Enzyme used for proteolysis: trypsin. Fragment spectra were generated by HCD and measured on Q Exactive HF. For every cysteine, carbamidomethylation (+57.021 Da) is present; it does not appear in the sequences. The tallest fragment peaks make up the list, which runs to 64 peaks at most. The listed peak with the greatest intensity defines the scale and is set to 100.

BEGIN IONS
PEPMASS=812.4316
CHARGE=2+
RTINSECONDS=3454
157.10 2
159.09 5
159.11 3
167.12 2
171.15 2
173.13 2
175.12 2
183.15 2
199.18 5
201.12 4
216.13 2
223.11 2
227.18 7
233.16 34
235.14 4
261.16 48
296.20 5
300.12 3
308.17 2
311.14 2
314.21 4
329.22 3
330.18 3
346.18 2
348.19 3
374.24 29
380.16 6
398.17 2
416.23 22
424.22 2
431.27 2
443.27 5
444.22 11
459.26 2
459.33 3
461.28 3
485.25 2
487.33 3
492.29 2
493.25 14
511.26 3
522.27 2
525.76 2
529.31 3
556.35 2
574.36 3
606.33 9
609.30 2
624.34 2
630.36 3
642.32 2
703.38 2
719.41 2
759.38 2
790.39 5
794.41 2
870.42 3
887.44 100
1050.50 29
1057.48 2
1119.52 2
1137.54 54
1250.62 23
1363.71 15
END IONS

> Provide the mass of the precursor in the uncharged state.
Applying (m/z − 1.00728) × 2 yields 1622.849 Da.

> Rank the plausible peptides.
FILLSYPCTLPSGR
Confidence: confident, 99%

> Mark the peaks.
887.44 y8; 1137.54 y10; 261.16 b2; 233.16 a2; 374.24 b3; 1050.50 y9; 1250.62 y11; 416.23 y4; 1363.71 y12; 444.22 y8²⁺; 227.18 internal IL; 199.18 internal IL-CO; 296.20 internal LLS-H2O; 790.39 y7; 314.21 internal LLS; 201.12 internal LS; 529.31 y5; 630.36 y6; 574.36 b5; 459.33 a4; 870.42 y8-NH3; 487.33 b4; 175.12 y1; 525.76 y9²⁺; 556.35 b5-H2O; 173.13 internal LS-CO; 1119.52 y10-H2O; 719.41 b6-H2O

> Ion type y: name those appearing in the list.
y1, y4, y5, y6, y7, y8, y9, y10, y11 and y12.

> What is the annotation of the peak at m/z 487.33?
mz=487.33; ion=b4; description=the first 4 residues (FILL), charge 1+